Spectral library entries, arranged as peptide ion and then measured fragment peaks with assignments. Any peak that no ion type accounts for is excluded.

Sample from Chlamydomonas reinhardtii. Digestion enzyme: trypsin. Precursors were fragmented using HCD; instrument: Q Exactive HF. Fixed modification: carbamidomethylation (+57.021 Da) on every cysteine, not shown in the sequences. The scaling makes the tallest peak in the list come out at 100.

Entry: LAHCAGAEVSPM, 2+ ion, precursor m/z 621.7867
[102.055,3] "imm E"
[110.072,14] "imm H"
[150.059,5] "y1"
[157.098,6] "internal-SP-CO"
[185.092,8] "internal-SP"
[247.111,100] "y2"
[322.187,13] "b3"
[334.143,10] "y3"
[482.217,6] "b4"
[553.251,6] "b5"
[610.283,5] "b6"
[681.313,7] "b7"
[810.360,15] "b8"
[909.427,5] "b9"
[910.434,6] "b9 iso1"
Conf.: 99%

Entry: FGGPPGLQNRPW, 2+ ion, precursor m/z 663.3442
[101.071,10] "imm Q"
[120.081,94] "imm F"
[159.092,14] "imm W"
[205.097,19] "b2"
[212.102,18] "internal-GGP"
[262.120,20] "b3"
[302.151,17] "y2"
[484.259,28] "y8^2+"
[532.784,100] "y9^2+"
[572.294,13] "y4"
[700.347,25] "y5"
[870.443,27] "y7"
[967.513,92] "y8"
Conf.: 99%

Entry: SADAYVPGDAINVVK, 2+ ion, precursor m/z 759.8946
[129.102,3] "y1-H2O"
[131.081,10] "a2"
[136.076,33] "imm Y"
[147.113,5] "y1"
[159.076,20] "b2"
[187.072,6] "internal-AD"
[207.113,8] "internal-AY-CO"
[235.108,21] "internal-AY"
[246.180,5] "y2"
[256.093,6] "b3-H2O"
[258.108,5] "internal-ADA"
[270.108,8] "internal-PGD"
[274.103,47] "b3"
[317.145,6] "a4"
[327.130,21] "b4-H2O"
[334.176,4] "internal-AYV"
[341.145,14] "internal-PGDA"
[345.140,32] "b4"
[350.134,16] "internal-DAY"
[398.239,4] "internal-AINV"
[454.229,11] "internal-PGDAI"
[456.761,6] "y9^2+"
[459.293,15] "y4"
[480.209,12] "a5"
[490.191,17] "b5-H2O"
[508.204,22] "b5"
[568.271,11] "internal-PGDAIN"
[579.276,4] "a6"
[607.272,5] "b6"
[643.412,8] "y6"
[815.460,5] "y8"
[895.492,6] "y9-NH3"
[912.514,100] "y9"
[1011.583,16] "y10"
[1174.637,5] "y11"
Conf.: 99%

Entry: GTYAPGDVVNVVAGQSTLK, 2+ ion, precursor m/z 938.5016
[129.102,9] "y1-H2O"
[136.076,100] "imm Y"
[147.113,13] "y1"
[226.119,10] "internal-APG"
[270.109,31] "internal-PGD"
[272.123,9] "internal-GDV"
[304.129,91] "b3-H2O"
[314.171,13] "internal-DVV"
[322.139,35] "b3"
[365.182,9] "a4"
[369.176,27] "internal-PGDV"
[393.177,13] "b4"
[448.277,11] "y4"
[468.244,13] "internal-PGDVV"
[582.287,9] "internal-PGDVVN"
[633.357,23] "y6"
[704.394,31] "y7"
[742.408,14] "y15^2+"
[742.913,16] "y15^2+ iso1"
[803.461,34] "y8"
[902.525,9] "y9"
[1016.575,35] "y10"
[1115.644,28] "y11"
[1483.813,47] "y15"
Conf.: 90%